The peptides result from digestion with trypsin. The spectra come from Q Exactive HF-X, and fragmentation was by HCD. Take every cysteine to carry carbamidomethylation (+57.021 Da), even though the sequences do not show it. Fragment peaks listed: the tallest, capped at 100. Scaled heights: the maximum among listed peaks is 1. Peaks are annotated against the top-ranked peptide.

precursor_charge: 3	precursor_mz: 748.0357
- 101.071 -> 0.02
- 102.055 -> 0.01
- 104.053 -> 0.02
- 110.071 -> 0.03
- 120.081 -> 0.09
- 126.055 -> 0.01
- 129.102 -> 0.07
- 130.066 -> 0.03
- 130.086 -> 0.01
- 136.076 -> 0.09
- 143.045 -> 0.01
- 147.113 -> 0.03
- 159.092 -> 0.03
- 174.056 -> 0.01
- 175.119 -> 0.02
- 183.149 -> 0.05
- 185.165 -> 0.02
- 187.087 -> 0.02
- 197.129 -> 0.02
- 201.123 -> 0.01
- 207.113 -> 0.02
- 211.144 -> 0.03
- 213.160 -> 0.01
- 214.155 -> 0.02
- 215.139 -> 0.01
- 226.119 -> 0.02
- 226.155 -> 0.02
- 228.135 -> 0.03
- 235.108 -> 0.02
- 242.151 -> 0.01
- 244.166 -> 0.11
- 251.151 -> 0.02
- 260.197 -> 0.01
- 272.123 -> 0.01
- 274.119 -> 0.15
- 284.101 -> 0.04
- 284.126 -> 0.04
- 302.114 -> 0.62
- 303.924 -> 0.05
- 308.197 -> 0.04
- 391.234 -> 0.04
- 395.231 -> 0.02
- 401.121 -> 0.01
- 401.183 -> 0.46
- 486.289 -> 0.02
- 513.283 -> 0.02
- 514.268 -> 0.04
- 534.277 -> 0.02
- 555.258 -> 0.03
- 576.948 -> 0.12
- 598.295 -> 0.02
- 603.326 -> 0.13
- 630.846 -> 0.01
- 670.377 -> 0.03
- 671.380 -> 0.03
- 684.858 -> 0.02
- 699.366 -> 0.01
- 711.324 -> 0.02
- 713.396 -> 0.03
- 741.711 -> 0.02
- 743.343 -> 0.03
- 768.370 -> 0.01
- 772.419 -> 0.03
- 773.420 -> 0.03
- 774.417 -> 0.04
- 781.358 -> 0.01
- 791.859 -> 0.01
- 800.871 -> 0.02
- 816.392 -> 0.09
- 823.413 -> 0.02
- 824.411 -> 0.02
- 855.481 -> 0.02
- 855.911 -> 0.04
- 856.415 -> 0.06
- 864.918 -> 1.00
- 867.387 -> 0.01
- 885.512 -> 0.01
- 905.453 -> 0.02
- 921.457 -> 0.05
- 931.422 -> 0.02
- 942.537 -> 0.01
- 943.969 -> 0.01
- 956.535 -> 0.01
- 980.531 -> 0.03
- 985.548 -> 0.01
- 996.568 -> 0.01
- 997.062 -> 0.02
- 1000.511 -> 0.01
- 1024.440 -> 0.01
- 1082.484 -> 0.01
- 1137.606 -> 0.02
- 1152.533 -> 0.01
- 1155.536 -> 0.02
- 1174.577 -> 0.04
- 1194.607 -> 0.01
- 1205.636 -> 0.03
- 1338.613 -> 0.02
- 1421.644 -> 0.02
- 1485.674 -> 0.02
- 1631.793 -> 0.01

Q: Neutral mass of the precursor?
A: Multiplying (m/z − 1.00728) by 3 gives a neutral mass of 2241.085 Da.

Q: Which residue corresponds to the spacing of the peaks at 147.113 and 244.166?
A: The observed gap, 97.053, agrees with the residue mass of proline (P), 97.053.

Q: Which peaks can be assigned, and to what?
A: 102.055 is imm. E, 120.081 is imm. F, 129.102 is y1-18, 130.086 is y1-17, 147.113 is y1, 159.092 is imm. W, 183.149 is internal IP-28, 185.165 is internal VI-28, 201.123 is internal IS, 211.144 is internal IP, 213.160 is internal VI, 226.155 is y2-18, 244.166 is y2, 274.119 is a2, 284.101 is b2-18, 302.114 is b2, 308.197 is internal IPP, 391.234 is y3, 395.231 is internal PPIS, 401.183 is b3, 514.268 is b4, 555.258 is internal PPISC, 711.324 is y12^2+, 816.392 is y14^2+, 855.911 is y15-18^2+, 856.415 is y15-18^2+ iso1, 864.918 is y15^2+, 921.457 is y16^2+, 1174.577 is y10, 1421.644 is y12

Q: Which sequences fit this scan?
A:
* DWVIPPISCPENEKGEFPK (secure, 99%)

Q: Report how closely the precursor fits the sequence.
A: Theoretical m/z = 748.0331, thus error = +3.4 ppm.

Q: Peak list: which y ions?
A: y1, y2, y3, y10, y12, y14, y15 and y16.

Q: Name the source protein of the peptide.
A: Cadherin-1 (Cdh1, P09803), residues 157 to 175.